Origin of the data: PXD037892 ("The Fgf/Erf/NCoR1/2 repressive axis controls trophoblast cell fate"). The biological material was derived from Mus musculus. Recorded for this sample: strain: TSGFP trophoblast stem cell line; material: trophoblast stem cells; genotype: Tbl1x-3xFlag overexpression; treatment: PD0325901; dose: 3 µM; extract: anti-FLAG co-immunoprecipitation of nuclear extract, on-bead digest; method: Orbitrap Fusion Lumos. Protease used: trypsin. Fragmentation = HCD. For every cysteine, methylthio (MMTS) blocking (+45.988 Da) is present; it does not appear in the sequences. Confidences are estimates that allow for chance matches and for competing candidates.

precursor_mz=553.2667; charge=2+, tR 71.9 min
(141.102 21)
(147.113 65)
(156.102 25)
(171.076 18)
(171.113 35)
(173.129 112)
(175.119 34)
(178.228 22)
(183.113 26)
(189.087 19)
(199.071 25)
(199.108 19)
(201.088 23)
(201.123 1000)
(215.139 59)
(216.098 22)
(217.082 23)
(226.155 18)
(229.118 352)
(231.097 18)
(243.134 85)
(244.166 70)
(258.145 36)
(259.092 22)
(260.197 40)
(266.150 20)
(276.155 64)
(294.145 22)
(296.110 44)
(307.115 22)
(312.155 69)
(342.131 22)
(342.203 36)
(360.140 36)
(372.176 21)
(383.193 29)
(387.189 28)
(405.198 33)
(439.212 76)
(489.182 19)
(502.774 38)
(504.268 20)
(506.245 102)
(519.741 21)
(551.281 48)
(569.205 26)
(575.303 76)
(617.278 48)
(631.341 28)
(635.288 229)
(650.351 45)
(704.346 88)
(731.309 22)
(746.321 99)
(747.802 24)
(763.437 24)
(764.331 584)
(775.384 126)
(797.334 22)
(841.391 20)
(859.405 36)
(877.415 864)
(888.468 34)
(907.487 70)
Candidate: DIIEETEEK (firm)
PTMs: none
Precursor mass error: +0.2 ppm
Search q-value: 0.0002
Matched peaks: 147.113 [y(1)]; 201.123 [a(2)]; 215.139 [int(IE-CO)]; 229.118 [b(2)]; 231.097 [int(ET)]; 243.134 [int(IE)]; 258.145 [y(2)-H2O]; 259.092 [int(EE)]; 276.155 [y(2)]; 342.131 [int(EET-H2O)]; 342.203 [b(3)]; 360.140 [int(EET)]; 372.176 [int(IEE)]; 387.189 [y(3)-H2O]; 405.198 [y(3)]; 439.212 [y(7) 2+]; 489.182 [int(EETE)]; 506.245 [y(4)]; 617.278 [y(5)-H2O]; 635.288 [y(5)]; 746.321 [y(6)-H2O]; 764.331 [y(6)]; 859.405 [y(7)-H2O]; 877.415 [y(7)]